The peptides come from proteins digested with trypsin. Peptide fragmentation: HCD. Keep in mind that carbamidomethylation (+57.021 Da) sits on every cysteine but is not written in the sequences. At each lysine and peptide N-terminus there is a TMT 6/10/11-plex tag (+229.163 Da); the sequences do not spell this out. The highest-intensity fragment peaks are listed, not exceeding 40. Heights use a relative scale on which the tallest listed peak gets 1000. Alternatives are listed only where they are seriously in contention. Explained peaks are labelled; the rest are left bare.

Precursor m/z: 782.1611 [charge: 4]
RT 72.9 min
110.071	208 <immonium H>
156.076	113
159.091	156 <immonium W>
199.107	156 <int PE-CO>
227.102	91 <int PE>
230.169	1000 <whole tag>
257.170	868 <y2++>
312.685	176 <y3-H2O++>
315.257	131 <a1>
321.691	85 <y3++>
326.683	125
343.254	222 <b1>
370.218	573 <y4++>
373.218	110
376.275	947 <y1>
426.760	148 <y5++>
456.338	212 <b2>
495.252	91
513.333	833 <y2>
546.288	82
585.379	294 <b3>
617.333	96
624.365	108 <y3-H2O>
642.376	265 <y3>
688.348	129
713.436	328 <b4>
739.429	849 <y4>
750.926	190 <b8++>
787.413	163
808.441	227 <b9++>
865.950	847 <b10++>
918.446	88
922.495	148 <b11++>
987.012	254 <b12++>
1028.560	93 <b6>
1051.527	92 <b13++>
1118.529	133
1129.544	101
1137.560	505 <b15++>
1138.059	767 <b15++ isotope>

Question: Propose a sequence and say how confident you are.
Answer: LLEQWEKDDDIEEGDLPEHK
ID confidence: firm
Runners-up: none

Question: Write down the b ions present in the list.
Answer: b1, b2, b3, b4, b6, b8, b9, b10, b11, b12, b13 and b15.

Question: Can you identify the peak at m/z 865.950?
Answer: mz=865.950; ion=b10++; description=the first 10 residues (LLEQWEKDDD), charge 2+

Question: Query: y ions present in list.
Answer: y1, y2, y3, y4 and y5.

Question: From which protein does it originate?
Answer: LRP chaperone MESD (MESD, Q14696, Homo sapiens), residues 66 to 85 (shared; other genes: 1).